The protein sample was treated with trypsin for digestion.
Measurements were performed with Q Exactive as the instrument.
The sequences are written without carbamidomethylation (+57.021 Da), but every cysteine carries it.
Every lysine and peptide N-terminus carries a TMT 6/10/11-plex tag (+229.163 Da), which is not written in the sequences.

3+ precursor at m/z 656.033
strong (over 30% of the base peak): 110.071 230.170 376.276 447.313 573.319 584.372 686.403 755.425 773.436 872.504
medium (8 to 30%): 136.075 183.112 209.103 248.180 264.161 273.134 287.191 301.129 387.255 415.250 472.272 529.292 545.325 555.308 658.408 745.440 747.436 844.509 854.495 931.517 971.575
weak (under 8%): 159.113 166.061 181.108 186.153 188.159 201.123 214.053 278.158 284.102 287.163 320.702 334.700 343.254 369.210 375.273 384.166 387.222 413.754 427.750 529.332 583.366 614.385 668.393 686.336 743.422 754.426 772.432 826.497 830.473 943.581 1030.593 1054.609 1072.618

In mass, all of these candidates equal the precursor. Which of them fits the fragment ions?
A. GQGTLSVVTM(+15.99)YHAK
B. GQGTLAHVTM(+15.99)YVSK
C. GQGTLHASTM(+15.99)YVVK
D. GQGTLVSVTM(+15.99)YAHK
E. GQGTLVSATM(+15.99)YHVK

A, i.e. GQGTLSVVTM(+15.99)YHAK. Count the b and y ions that match: 13 for A, 6 for B, 6 for C, 11 for D and 7 for E.

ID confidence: 99%
Labelled peaks:
- 376.276: y1 +K
- 447.313: y2 +A
- 584.372: y3 +H
- 747.436: y4 +Y
- 287.191: b1 +G
- 415.250: b2 +Q
- 472.272: b3 +G
- 573.319: b4 +T
- 686.403: b5 +L
- 773.436: b6 +S
- 872.504: b7 +V
- 971.575: b8 +V
- 1072.618: b9 +T
- 830.473: y5-CH4SO
- 931.517: y6-CH4SO
- 1030.593: y7-CH4SO
- 555.308: b4-H2O
- 668.393: b5-H2O
- 755.425: b6-H2O
- 854.495: b7-H2O
- 1054.609: b9-H2O
- 387.255: a2
- 545.325: a4
- 658.408: a5
- 745.440: a6
- 844.509: a7
- 943.581: a8
- 181.108: int. HA-CO
- 183.112: int. LS-H2O
- 201.123: int. LS
- 209.103: int. HA
- 273.134: int. YH-CO
- 301.129: int. YH
- 387.222: int. SVVT
- 110.071: immonium H
- 136.075: immonium Y
- 230.170: tag ion